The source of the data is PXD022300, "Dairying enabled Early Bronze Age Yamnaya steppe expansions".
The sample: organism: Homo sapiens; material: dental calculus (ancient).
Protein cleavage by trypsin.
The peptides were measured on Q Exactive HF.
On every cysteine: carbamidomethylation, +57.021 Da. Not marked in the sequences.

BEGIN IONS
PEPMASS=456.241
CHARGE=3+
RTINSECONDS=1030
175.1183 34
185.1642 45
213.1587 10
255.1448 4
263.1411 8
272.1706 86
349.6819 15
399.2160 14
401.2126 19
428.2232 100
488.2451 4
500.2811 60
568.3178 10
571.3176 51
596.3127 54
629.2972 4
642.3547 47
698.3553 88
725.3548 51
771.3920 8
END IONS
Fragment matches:
175.1183  y1 +R
272.1706  y2 +P
401.2126  y3 +E
500.2811  y4 +V
571.3176  y5 +A
642.3547  y6 +A
771.3920  y7 +E
428.2232  b4
263.1411  b5(2+) +P
596.3127  b6 +A
725.3548  b7 +E
255.1448  y2-17
568.3178  a6
Candidate: RAAEPAEAAVEPR - 0.99
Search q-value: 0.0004
Observed mass: 1365.701 Da